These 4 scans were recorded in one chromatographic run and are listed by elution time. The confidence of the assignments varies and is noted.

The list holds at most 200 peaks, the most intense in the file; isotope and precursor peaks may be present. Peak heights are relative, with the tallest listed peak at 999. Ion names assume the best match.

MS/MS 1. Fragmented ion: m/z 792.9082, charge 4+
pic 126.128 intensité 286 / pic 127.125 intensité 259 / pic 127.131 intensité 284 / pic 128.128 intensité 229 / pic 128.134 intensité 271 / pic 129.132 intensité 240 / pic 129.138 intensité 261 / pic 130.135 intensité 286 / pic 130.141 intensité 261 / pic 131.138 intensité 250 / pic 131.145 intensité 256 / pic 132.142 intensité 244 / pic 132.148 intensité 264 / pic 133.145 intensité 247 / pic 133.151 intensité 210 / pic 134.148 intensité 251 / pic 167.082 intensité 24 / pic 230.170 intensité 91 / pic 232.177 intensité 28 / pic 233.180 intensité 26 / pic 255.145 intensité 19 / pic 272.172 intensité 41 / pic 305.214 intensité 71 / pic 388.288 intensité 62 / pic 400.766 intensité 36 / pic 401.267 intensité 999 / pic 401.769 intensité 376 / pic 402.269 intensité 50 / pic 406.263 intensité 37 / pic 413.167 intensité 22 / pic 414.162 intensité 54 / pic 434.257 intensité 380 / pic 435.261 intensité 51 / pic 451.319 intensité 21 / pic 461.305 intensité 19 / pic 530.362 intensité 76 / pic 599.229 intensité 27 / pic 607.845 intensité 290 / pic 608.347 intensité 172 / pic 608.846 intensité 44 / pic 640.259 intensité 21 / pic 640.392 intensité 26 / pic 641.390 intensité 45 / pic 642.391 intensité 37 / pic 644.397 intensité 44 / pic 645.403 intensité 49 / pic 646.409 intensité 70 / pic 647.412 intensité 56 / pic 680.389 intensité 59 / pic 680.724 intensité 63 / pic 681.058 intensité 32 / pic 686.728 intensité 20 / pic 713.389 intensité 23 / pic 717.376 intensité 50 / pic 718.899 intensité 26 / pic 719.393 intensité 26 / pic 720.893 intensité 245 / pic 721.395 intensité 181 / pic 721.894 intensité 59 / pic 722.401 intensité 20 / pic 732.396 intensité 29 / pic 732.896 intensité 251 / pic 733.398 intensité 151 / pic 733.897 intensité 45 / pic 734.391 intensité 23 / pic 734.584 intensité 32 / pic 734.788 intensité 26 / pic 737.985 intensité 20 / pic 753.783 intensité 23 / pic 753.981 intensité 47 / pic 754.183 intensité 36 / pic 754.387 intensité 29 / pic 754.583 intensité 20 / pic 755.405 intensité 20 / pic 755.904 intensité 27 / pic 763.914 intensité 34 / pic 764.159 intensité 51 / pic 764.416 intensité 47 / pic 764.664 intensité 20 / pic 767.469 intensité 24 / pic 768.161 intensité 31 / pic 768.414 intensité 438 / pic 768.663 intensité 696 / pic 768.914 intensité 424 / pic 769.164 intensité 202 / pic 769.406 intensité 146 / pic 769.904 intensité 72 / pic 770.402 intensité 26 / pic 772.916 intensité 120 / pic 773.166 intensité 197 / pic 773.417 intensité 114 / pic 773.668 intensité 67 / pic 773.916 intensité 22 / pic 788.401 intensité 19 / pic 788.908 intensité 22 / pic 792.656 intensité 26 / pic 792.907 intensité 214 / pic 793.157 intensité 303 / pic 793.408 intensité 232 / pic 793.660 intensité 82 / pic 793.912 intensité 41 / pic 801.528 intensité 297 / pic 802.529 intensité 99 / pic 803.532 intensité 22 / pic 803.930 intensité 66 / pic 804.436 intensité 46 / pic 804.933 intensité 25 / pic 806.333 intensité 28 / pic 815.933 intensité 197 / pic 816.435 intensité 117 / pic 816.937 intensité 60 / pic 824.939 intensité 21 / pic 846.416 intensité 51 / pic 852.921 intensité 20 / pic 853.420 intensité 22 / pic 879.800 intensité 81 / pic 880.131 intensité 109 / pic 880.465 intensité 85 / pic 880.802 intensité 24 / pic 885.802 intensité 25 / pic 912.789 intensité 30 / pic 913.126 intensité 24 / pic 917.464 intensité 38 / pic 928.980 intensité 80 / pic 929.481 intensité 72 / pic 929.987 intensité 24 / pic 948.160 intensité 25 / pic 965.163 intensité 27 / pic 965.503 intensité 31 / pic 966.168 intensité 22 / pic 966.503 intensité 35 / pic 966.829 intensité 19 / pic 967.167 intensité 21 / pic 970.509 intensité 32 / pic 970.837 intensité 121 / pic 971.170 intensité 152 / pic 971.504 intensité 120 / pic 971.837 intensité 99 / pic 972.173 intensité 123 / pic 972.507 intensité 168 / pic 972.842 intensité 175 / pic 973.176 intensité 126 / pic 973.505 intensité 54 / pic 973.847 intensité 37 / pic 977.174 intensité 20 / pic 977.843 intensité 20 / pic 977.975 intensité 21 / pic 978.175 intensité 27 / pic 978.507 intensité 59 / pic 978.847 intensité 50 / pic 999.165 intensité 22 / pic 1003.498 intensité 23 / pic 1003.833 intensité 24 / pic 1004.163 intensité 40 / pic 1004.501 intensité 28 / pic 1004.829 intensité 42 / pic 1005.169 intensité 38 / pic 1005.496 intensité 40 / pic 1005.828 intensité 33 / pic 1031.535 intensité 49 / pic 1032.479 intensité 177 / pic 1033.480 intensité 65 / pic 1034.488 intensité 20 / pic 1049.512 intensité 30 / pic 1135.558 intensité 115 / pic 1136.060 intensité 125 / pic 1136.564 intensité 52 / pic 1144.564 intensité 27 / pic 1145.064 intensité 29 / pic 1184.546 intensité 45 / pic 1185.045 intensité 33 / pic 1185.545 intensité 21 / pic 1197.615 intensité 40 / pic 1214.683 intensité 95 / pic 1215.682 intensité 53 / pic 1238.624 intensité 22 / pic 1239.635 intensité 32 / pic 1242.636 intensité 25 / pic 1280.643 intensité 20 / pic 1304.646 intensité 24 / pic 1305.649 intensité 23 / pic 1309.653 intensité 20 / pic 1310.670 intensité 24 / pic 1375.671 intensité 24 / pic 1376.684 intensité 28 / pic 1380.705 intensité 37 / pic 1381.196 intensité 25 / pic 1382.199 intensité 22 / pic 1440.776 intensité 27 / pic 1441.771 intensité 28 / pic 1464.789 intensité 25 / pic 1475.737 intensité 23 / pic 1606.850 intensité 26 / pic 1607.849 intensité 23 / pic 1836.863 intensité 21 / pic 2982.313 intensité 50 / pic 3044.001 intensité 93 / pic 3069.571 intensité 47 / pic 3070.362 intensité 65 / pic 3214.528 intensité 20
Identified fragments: {"272.172": "y2", "801.528": "y4", "401.267": "y4++", "1214.683": "y9", "607.845": "y9++", "1440.776": "y11", "720.893": "y11++", "852.921": "y13++", "434.257": "b1", "717.376": "b4", "846.416": "b5", "1032.479": "b7", "1464.789": "b8", "732.896": "b8++", "977.975": "b12++", "1184.546": "b17++", "255.145": "y2-NH3", "755.405": "y12-H3PO4++", "1606.850": "y13-H3PO4", "803.930": "y13-H3PO4++", "772.916": "b9-NH3++", "815.933": "b10-H3PO4++", "928.980": "b12-H3PO4++", "1135.558": "b17-H3PO4++", "406.263": "a1", "768.414": "precursor-H3PO4++++", "788.401": "precursor-H2O++++", "792.907": "precursor++++", "413.167": "internal PGEE", "414.162": "internal PGSGD", "530.362": "internal K(tmtpro)P", "599.229": "internal PGEEAD", "305.214": "intact tag", "126.128": "reporter", "127.125": "reporter", "127.131": "reporter", "128.128": "reporter", "128.134": "reporter", "129.132": "reporter", "129.138": "reporter", "130.135": "reporter", "130.141": "reporter", "131.138": "reporter", "131.145": "reporter", "132.142": "reporter", "132.148": "reporter", "133.145": "reporter", "133.151": "reporter", "134.148": "reporter", "401.769": "y4++ isotope", "402.269": "y4++ 2nd isotope", "435.261": "b1 isotope", "608.347": "y9++ isotope", "608.846": "y9++ 2nd isotope", "721.395": "y11++ isotope", "721.894": "y11++ 2nd isotope", "722.401": "y11++ 3rd isotope", "733.398": "b8++ isotope", "733.897": "b8++ 2nd isotope", "755.904": "y12-H3PO4++ isotope", "768.663": "precursor-H3PO4++++ isotope", "768.914": "precursor-H3PO4++++ 2nd isotope", "769.164": "precursor-H3PO4++++ 3rd isotope", "773.417": "b9-NH3++ isotope", "773.916": "b9-NH3++ 2nd isotope", "793.157": "precursor++++ isotope", "793.408": "precursor++++ 2nd isotope", "793.660": "precursor++++ 3rd isotope", "802.529": "y4 isotope", "803.532": "y4 2nd isotope", "804.436": "y13-H3PO4++ isotope", "804.933": "y13-H3PO4++ 2nd isotope", "816.435": "b10-H3PO4++ isotope", "816.937": "b10-H3PO4++ 2nd isotope", "853.420": "y13++ isotope", "929.481": "b12-H3PO4++ isotope", "929.987": "b12-H3PO4++ 2nd isotope", "1033.480": "b7 isotope", "1034.488": "b7 2nd isotope", "1136.060": "b17-H3PO4++ isotope", "1136.564": "b17-H3PO4++ 2nd isotope", "1185.045": "b17++ isotope", "1185.545": "b17++ 2nd isotope", "1215.682": "y9 isotope", "1441.771": "y11 isotope", "1607.849": "y13-H3PO4 isotope"}
Best candidate: (tmtpro)-EPGEEADK(tmtpro)PS(ph)PEPGSGDPK(tmtpro)PR
Est. probability: 99%
Close rivals: none found

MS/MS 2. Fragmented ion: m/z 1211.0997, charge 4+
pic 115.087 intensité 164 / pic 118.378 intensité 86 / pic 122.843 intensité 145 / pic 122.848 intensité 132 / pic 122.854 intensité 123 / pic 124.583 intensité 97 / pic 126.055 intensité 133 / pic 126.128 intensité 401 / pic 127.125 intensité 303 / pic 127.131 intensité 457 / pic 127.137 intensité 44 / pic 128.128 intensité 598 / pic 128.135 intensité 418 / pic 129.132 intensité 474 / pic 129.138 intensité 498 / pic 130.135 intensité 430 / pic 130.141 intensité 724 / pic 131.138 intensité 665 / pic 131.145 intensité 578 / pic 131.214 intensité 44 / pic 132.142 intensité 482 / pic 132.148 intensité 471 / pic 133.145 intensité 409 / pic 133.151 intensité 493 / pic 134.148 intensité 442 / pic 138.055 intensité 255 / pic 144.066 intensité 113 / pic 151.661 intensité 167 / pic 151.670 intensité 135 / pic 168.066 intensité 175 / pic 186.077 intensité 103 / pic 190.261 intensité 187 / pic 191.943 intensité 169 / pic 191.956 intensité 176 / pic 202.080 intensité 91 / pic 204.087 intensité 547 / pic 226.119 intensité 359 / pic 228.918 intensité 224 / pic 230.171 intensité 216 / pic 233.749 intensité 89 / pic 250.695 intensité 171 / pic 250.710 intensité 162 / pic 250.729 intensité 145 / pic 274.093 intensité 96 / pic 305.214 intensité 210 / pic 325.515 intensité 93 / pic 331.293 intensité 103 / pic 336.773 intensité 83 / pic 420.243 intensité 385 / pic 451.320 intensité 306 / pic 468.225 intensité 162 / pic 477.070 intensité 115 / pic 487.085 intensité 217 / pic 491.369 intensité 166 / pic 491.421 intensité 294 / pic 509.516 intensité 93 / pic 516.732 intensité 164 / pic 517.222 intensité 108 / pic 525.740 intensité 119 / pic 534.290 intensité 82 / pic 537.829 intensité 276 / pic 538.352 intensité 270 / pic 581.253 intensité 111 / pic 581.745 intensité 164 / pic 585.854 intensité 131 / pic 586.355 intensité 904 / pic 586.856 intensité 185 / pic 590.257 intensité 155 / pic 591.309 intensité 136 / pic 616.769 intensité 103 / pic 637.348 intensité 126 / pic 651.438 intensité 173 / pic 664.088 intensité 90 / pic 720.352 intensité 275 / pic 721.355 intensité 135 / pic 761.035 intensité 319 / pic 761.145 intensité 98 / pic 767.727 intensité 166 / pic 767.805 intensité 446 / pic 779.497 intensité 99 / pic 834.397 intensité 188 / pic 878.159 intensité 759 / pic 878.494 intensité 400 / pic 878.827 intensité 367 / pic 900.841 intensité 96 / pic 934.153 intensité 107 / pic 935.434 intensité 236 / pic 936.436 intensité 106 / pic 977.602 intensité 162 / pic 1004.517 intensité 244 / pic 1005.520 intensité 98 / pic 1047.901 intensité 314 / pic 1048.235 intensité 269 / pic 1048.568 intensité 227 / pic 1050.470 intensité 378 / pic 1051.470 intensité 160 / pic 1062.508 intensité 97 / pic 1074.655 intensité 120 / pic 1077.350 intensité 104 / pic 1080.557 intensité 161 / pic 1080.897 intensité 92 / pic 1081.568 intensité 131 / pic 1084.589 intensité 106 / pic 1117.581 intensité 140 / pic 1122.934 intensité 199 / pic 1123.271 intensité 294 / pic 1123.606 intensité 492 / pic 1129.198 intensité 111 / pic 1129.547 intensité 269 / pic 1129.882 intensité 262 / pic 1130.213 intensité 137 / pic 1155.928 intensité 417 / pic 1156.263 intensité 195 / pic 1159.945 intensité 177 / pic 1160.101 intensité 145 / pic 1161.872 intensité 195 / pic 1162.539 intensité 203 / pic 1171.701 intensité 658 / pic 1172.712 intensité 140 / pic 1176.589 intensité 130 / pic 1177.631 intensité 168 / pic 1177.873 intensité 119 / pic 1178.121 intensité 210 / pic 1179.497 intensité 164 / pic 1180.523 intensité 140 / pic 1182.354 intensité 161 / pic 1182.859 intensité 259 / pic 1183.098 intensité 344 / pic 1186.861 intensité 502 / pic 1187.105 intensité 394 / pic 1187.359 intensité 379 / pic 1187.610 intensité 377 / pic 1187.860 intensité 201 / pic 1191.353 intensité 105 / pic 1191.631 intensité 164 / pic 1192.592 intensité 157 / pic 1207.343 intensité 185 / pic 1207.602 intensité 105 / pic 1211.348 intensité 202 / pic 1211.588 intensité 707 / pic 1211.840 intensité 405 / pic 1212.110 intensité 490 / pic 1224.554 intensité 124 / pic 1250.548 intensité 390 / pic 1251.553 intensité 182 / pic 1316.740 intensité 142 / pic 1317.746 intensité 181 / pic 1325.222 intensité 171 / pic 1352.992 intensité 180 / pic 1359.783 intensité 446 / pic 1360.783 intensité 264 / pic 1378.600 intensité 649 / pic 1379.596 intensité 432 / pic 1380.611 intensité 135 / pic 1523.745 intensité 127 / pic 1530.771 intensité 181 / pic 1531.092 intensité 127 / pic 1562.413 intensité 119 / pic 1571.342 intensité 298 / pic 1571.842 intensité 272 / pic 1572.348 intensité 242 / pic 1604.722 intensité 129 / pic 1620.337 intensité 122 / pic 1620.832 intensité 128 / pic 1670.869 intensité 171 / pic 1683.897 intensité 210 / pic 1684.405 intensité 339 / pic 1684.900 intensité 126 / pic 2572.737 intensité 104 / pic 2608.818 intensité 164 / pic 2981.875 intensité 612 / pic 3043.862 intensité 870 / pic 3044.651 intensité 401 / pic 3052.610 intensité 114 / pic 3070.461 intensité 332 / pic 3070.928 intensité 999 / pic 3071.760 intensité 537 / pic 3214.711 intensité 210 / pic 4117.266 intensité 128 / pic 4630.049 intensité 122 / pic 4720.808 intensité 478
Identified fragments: {"451.320": "y1", "538.352": "y2", "651.438": "y3", "779.497": "y4", "977.602": "y6", "1074.655": "y7", "537.829": "y7++", "1171.701": "y8", "586.355": "y8++", "1359.783": "y10", "1571.342": "y23++", "1047.901": "y23+++", "1683.897": "y25++", "1122.934": "y25+++", "420.243": "b1", "534.290": "b3", "591.309": "b4", "720.352": "b5", "834.397": "b6", "935.434": "b7", "1050.470": "b8", "1179.497": "b9", "1250.548": "b10", "1378.600": "b11", "305.214": "intact tag", "126.128": "reporter", "127.125": "reporter", "127.131": "reporter", "127.137": "reporter", "128.128": "reporter", "128.135": "reporter", "129.132": "reporter", "129.138": "reporter", "130.135": "reporter", "130.141": "reporter", "131.138": "reporter", "131.145": "reporter", "132.142": "reporter", "132.148": "reporter", "133.145": "reporter", "133.151": "reporter", "134.148": "reporter", "586.856": "y8++ isotope", "721.355": "b5 isotope", "936.436": "b7 isotope", "1048.235": "y23+++ isotope", "1048.568": "y23+++ 2nd isotope", "1051.470": "b8 isotope", "1123.271": "y25+++ isotope", "1123.606": "y25+++ 2nd isotope", "1172.712": "y8 isotope", "1251.553": "b10 isotope", "1360.783": "y10 isotope", "1379.596": "b11 isotope", "1380.611": "b11 2nd isotope", "1571.842": "y23++ isotope", "1572.348": "y23++ 2nd isotope", "1684.405": "y25++ isotope", "1684.900": "y25++ 2nd isotope"}
Best candidate: (tmtpro)-DGGGENTDEAQPQPQSQS(ph)PSSNK(tmtpro)RPSNSTPPPTQLSK(tmtpro)
Est. probability: 45%
Close rivals: (tmtpro)-DGGGENTDEAQPQPQS(ph)QSPSSNK(tmtpro)RPSNSTPPPTQLSK(tmtpro) - 10%; (tmtpro)-DGGGENTDEAQPQPQSQSPSSNK(tmtpro)RPS(ph)NSTPPPTQLSK(tmtpro) - 10%; (tmtpro)-DGGGENTDEAQPQPQSQSPS(ph)SNK(tmtpro)RPSNSTPPPTQLSK(tmtpro) - 10%

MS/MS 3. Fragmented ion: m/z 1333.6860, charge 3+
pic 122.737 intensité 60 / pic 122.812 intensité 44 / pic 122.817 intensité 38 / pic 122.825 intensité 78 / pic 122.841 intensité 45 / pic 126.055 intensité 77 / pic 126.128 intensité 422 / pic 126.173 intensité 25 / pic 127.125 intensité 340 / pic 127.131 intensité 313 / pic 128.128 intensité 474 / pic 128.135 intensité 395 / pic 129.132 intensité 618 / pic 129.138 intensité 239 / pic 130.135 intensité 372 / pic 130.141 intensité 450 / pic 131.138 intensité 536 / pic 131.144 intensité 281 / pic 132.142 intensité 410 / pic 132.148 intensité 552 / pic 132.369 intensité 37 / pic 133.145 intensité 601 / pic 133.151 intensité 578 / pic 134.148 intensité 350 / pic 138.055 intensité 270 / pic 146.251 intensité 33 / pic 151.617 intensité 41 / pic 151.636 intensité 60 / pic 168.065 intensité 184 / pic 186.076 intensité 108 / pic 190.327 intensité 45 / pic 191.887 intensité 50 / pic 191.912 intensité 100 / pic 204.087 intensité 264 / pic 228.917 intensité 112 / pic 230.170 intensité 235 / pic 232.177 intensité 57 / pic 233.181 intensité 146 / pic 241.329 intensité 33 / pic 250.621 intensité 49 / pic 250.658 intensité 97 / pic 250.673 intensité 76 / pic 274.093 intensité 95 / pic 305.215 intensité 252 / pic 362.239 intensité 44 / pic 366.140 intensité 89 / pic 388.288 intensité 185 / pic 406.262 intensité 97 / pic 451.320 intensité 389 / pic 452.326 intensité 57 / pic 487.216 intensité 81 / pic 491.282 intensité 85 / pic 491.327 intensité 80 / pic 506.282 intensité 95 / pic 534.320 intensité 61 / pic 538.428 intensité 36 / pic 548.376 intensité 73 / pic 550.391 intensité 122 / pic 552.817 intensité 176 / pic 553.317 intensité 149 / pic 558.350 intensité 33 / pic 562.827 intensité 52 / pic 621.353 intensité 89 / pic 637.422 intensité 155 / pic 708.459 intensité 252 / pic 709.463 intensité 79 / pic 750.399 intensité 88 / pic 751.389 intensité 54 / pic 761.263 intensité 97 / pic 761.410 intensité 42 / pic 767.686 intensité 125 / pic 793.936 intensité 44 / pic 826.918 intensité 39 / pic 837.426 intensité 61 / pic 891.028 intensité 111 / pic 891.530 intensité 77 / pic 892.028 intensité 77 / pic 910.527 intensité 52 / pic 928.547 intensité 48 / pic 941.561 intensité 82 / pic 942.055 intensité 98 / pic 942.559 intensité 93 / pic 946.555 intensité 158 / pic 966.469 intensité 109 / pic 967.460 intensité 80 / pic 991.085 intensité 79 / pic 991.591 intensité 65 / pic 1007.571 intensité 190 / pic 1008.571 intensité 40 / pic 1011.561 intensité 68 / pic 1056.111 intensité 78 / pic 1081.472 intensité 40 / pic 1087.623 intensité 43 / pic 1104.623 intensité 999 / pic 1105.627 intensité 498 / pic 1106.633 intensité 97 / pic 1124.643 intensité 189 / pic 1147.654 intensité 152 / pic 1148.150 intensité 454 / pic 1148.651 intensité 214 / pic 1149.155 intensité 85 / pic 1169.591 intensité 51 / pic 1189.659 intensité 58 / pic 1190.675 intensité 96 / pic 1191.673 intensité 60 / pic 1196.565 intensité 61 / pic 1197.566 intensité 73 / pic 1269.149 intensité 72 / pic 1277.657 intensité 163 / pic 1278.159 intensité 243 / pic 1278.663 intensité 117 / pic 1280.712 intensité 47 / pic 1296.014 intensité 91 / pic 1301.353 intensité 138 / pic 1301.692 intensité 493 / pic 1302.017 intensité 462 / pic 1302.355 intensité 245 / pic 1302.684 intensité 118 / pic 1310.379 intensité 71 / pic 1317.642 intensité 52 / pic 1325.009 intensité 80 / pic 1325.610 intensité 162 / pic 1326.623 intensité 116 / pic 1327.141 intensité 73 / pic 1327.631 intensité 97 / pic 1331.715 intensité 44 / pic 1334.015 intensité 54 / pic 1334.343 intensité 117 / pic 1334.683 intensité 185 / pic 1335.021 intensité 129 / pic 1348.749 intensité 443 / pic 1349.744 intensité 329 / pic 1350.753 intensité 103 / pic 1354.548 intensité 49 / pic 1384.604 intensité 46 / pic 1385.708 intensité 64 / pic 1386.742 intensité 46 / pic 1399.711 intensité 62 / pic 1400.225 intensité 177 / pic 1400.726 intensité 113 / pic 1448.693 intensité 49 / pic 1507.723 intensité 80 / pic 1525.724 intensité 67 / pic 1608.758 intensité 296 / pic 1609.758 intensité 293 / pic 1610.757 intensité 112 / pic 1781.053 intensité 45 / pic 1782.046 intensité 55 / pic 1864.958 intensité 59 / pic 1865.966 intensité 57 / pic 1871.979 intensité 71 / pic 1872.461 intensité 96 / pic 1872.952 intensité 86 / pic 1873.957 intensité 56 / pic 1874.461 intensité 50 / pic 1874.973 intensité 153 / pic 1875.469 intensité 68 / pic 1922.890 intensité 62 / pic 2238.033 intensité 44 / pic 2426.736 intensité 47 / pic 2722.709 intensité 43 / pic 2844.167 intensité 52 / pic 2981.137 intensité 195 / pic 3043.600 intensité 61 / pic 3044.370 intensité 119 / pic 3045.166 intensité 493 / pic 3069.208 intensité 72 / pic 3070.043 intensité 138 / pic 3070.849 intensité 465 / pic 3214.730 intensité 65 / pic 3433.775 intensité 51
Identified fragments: {"451.320": "y1", "550.391": "y2", "637.422": "y3", "708.459": "y4", "910.527": "y6", "1007.571": "y7", "1104.623": "y8", "552.817": "y8++", "1348.749": "y10", "1781.053": "y11", "891.028": "y11++", "941.561": "y12++", "991.085": "y13++", "1147.654": "y16++", "406.262": "b1", "534.320": "b2", "621.353": "b3", "750.399": "b4", "837.426": "b5", "966.469": "b6", "1331.715": "y10-NH3", "1189.659": "y17-NH3++", "1317.642": "b18-NH3++", "946.555": "internal PSEVTK(tmtpro)", "305.215": "intact tag", "126.128": "reporter", "127.125": "reporter", "127.131": "reporter", "128.128": "reporter", "128.135": "reporter", "129.132": "reporter", "129.138": "reporter", "130.135": "reporter", "130.141": "reporter", "131.138": "reporter", "131.144": "reporter", "132.142": "reporter", "132.148": "reporter", "133.145": "reporter", "133.151": "reporter", "134.148": "reporter", "452.326": "y1 isotope", "553.317": "y8++ isotope", "709.463": "y4 isotope", "891.530": "y11++ isotope", "892.028": "y11++ 2nd isotope", "942.055": "y12++ isotope", "942.559": "y12++ 2nd isotope", "991.591": "y13++ isotope", "1008.571": "y7 isotope", "1105.627": "y8 isotope", "1106.633": "y8 2nd isotope", "1349.744": "y10 isotope", "1350.753": "y10 2nd isotope", "1782.046": "y11 isotope"}
Best candidate: (tmtpro)-TQSESET(ph)QESLTPSEVTK(tmtpro)PFPPSDASVK(tmtpro)
Est. probability: 60%
Close rivals: (tmtpro)-TQSESETQESLT(ph)PSEVTK(tmtpro)PFPPSDASVK(tmtpro) - 20%; (tmtpro)-TQSESETQES(ph)LTPSEVTK(tmtpro)PFPPSDASVK(tmtpro) - 15%

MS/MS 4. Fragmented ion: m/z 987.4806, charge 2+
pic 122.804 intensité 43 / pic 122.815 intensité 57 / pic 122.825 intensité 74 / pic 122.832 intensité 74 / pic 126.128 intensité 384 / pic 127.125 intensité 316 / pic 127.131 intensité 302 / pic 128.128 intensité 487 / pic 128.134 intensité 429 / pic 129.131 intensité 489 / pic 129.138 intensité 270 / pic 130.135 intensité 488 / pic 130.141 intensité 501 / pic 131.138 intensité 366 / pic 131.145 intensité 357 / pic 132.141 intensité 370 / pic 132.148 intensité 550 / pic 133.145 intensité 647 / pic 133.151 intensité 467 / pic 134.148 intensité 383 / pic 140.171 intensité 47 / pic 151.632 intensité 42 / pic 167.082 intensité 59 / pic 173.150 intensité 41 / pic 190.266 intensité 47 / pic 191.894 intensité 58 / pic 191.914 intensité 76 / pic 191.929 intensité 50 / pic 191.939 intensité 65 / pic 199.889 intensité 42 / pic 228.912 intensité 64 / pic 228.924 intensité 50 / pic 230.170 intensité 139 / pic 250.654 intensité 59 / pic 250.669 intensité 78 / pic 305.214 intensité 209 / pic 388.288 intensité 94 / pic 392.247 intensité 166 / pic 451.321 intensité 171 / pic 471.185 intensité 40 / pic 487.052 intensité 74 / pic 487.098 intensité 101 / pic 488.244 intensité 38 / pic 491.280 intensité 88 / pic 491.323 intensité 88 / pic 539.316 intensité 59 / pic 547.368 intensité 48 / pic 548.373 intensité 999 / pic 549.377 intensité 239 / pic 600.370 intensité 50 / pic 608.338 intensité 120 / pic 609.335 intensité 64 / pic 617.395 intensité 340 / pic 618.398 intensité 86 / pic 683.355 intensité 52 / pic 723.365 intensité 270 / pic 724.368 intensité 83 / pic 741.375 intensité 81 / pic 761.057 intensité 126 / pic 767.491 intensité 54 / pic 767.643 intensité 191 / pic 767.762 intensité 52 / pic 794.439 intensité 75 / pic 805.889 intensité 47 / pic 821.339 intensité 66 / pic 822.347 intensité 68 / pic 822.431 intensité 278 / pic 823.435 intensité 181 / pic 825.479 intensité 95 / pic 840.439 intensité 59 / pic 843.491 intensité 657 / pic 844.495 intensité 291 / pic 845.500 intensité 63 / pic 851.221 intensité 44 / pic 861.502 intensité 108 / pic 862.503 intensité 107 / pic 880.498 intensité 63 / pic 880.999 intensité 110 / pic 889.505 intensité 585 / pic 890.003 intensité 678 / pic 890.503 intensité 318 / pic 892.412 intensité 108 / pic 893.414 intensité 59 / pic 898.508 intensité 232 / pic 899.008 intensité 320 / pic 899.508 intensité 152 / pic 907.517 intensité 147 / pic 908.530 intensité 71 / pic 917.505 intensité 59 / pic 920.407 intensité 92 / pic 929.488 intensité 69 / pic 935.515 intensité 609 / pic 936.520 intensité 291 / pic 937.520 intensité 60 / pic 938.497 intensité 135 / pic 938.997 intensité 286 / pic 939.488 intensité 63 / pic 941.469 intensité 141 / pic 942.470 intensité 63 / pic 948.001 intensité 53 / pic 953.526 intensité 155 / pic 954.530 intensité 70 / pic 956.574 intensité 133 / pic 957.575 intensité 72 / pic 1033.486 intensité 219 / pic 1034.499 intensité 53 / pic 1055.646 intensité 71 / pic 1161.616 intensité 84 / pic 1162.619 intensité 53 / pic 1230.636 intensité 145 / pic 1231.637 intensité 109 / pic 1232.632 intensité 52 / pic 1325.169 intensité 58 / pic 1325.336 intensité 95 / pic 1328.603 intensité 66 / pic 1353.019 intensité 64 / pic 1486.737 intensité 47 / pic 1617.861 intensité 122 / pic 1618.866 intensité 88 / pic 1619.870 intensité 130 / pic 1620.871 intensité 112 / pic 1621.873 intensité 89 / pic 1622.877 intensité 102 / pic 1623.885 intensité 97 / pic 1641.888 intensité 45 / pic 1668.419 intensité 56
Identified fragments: {"451.321": "y1", "548.373": "y2", "941.469": "y5", "392.247": "b1", "539.316": "b2", "821.339": "b4", "920.407": "b5", "1033.486": "b6", "617.395": "y3-H3PO4", "843.491": "y5-H3PO4", "956.574": "y6-H3PO4", "1055.646": "y7-H3PO4", "608.338": "b3-H3PO4", "723.365": "b4-H3PO4", "822.431": "b5-H3PO4", "935.515": "b6-H3PO4", "1161.616": "b8-H3PO4", "1328.603": "b9-H3PO4", "892.412": "a5", "938.497": "precursor-H3PO4++", "305.214": "intact tag", "126.128": "reporter", "127.125": "reporter", "127.131": "reporter", "128.128": "reporter", "128.134": "reporter", "129.131": "reporter", "129.138": "reporter", "130.135": "reporter", "130.141": "reporter", "131.138": "reporter", "131.145": "reporter", "132.141": "reporter", "132.148": "reporter", "133.145": "reporter", "133.151": "reporter", "134.148": "reporter", "549.377": "y2 isotope", "618.398": "y3-H3PO4 isotope", "724.368": "b4-H3PO4 isotope", "822.347": "b4 isotope", "823.435": "b5-H3PO4 isotope", "844.495": "y5-H3PO4 isotope", "845.500": "y5-H3PO4 2nd isotope", "893.414": "a5 isotope", "936.520": "b6-H3PO4 isotope", "937.520": "b6-H3PO4 2nd isotope", "938.997": "precursor-H3PO4++ isotope", "942.470": "y5 isotope", "957.575": "y6-H3PO4 isotope", "1034.499": "b6 isotope", "1162.619": "b8-H3PO4 isotope"}
Best candidate: (tmtpro)-SFS(ph)DVLPES(ph)PK(tmtpro)
Est. probability: 99%
Close rivals: none found

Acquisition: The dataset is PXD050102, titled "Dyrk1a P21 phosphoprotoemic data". The sample was prepared from Mus musculus. The study characterises knock-in mice carrying a human autism-linked Dyrk1a frameshift mutation (I48K) and tests whether early chronic lithium treatment rescues their phenotypes. Whole-brain phospho-proteomes were compared between wild-type and mutant mice, vehicle- or lithium-treated, at postnatal day 21. Only two fraction runs are deposited, so each run likely holds several conditions. Whole brains snap-frozen, trypsin-digested, fractionated by solid-phase extraction; phosphopeptides enriched by site-specific antibody immunoaffinity (protein A beads); LC-MS/MS on Orbitrap Fusion. The sample: material: whole brain; time: postnatal day 21; extract: phosphopeptide immunoaffinity enrichment. Proteins were proteolysed with trypsin. Spectra from Orbitrap Fusion, fragmentation method HCD.